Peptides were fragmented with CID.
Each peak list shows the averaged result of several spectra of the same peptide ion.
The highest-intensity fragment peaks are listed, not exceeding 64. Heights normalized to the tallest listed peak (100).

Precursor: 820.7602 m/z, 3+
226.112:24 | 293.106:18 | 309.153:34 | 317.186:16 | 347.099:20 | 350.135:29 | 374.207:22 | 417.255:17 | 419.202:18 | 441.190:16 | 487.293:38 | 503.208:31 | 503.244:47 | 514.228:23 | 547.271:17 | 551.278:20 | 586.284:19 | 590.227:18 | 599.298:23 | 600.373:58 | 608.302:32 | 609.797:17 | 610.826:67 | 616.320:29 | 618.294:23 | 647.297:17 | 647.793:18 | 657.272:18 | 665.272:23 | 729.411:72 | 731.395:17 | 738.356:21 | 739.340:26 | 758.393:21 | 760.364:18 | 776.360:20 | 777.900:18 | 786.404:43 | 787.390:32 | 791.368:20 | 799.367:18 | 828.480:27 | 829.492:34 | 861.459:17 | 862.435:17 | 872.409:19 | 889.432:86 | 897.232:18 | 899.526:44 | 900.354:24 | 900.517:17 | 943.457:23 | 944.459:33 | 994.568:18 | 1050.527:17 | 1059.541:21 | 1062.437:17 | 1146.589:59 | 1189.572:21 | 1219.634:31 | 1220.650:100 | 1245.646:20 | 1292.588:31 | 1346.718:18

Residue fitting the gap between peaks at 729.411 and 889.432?
The residue mass of cysteine (C) with carbamidomethylation is 160.031, which matches the gap of 160.021.

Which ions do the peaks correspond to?
y3 317.186
y5 487.293
y6 600.373
y8 828.480
y9 899.526
y10 1059.541
y11 1146.589
y12 1245.646
y13 1346.718
y15++ 786.404
b3 374.207
b4 503.244
b5 616.320
b6 729.411
b7 889.432
y15-NH3++ 777.900
internal C(cam)AD 347.099
y9 iso1 900.517

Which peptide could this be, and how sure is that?
M(ox)LLELLC(cam)PQTVSC(cam)ADILAVAAR
Certainty: 99%
Competing matches: none found